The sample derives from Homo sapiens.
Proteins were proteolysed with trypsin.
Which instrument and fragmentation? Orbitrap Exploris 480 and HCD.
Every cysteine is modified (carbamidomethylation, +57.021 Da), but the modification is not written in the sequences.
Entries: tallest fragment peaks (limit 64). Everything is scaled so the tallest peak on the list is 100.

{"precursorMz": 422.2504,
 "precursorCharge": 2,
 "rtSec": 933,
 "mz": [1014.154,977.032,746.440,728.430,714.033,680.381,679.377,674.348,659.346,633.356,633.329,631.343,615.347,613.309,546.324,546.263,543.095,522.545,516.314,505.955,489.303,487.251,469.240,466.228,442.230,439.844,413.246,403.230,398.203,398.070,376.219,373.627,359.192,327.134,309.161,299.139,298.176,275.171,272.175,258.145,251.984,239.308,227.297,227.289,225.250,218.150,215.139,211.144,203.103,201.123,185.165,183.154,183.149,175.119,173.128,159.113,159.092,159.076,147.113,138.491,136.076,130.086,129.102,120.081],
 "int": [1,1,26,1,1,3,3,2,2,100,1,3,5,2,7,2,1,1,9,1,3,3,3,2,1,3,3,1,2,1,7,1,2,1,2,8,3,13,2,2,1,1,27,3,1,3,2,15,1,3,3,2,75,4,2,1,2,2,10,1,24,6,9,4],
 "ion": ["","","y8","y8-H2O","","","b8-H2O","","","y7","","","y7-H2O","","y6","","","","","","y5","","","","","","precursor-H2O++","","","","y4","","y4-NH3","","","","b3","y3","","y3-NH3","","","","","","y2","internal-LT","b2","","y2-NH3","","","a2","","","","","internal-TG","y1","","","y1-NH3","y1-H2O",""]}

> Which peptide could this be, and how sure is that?
PISGLTGAK [confident, 99%]